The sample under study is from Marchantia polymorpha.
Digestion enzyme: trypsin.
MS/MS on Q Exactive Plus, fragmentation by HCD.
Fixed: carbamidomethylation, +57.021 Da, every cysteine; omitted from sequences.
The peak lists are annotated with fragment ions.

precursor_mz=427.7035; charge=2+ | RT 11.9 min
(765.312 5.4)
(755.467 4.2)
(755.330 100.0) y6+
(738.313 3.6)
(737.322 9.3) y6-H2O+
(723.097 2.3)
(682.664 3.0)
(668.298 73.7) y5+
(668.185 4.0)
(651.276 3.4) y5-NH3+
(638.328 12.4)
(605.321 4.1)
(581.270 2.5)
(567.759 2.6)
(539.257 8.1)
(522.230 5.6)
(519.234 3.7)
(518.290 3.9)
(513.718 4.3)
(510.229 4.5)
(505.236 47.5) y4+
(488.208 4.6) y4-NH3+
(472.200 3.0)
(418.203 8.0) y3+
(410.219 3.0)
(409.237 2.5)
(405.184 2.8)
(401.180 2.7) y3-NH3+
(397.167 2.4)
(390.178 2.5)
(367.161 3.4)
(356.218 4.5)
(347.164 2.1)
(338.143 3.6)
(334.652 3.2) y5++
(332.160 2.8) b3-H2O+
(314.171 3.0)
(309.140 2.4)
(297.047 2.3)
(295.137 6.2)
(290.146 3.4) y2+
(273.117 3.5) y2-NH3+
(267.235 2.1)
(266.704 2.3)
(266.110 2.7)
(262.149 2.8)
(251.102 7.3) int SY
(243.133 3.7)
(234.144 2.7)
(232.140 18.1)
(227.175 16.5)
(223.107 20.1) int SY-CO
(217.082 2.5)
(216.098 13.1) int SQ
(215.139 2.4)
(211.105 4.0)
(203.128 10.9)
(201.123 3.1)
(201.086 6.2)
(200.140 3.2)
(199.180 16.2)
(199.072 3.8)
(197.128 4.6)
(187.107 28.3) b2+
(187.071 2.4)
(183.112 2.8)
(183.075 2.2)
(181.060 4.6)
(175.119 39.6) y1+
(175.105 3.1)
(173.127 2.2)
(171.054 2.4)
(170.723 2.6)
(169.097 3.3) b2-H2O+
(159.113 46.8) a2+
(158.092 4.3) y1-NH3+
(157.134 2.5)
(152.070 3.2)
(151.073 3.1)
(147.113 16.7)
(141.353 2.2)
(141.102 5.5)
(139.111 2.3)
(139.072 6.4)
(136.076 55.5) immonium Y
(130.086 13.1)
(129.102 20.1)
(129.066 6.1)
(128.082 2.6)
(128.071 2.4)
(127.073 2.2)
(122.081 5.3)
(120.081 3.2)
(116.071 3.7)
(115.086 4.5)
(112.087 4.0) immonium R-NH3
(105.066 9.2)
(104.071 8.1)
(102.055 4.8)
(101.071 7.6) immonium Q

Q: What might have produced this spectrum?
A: VSYSQDR
Confidence in the match: 99%
Not ruled out: none in contention

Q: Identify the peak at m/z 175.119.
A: At m/z 175.119 the ion is y1+, which denotes the last residue (R), charge 1+.

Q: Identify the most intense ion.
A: m/z 755.330 is assigned as y6+, that is, the last 6 residues (SYSQDR), charge 1+.

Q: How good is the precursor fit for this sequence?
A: With a calculated m/z of 427.7038, the error comes to -0.6 ppm.